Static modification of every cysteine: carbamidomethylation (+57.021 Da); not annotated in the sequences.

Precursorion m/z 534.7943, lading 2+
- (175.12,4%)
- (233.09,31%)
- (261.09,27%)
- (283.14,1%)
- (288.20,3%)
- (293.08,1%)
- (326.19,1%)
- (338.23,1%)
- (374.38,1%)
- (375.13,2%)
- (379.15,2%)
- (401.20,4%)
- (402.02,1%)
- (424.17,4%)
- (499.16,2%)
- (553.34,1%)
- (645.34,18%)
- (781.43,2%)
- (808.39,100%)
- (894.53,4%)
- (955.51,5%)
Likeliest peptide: LFYEDLIR (99%)
PTMs: none | Calculated mass: 1067.5651 Da | Error: +8.3 ppm | Bond coverage: 7 of 7 | Species: Leishmania donovani | Observed mass: 1067.574 Da
Assigned peaks: 175.12 is y1; 288.20 is y2; 401.20 is y3; 645.34 is y5; 808.39 is y6; 955.51 is y7; 261.09 is b2; 424.17 is b3; 553.34 is b4; 781.43 is b6; 894.53 is b7; 233.09 is a2; 402.02 is y3+i

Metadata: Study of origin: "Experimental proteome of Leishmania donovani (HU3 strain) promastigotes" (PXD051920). Taxon: Leishmania donovani. The sample: strain: HU3; material: promastigote cells; time: mid-logarithmic growth phase; medium: RPMI with 10% fetal bovine serum and hemin. For digestion, trypsin was used. Mass spectrometer used: LTQ Orbitrap Velos. Fragment tolerance: 0.5 m/z.